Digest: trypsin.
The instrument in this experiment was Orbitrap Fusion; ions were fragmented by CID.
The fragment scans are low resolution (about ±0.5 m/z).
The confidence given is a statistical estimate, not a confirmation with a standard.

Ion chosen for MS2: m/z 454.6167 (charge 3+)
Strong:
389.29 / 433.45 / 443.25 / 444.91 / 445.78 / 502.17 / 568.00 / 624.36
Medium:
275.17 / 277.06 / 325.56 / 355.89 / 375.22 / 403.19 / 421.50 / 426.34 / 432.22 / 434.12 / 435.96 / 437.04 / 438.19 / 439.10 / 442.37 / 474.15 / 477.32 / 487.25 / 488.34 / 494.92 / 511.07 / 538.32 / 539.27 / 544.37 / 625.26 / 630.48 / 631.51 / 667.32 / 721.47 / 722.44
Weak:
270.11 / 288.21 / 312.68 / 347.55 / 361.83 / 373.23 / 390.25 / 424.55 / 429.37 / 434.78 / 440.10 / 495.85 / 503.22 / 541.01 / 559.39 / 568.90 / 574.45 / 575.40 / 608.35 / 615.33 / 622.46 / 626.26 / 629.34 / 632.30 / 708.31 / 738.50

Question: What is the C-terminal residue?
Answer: K, lysine.

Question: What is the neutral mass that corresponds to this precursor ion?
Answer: It is 1360.828 Da, since (m/z − 1.00728) × 3 gives that value.

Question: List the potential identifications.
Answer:
  VKLGQVLFSDKK | almost certain

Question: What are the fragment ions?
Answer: {"568.00": "y10^2+", "443.25": "b8^2+", "624.36": "y5", "544.37": "b10^2+", "275.17": "y2", "477.32": "y4", "738.50": "b7", "312.68": "y5^2+"}

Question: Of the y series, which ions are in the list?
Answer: y2, y4, y5 and y10.

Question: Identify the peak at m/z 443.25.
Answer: The peak at m/z 443.25 is assigned to b8^2+, which represents the first 8 residues (VKLGQVLF), charge 2+.

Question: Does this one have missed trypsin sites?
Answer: missed=2; after K2 and K11.

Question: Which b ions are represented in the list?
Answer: b7, b8 and b10.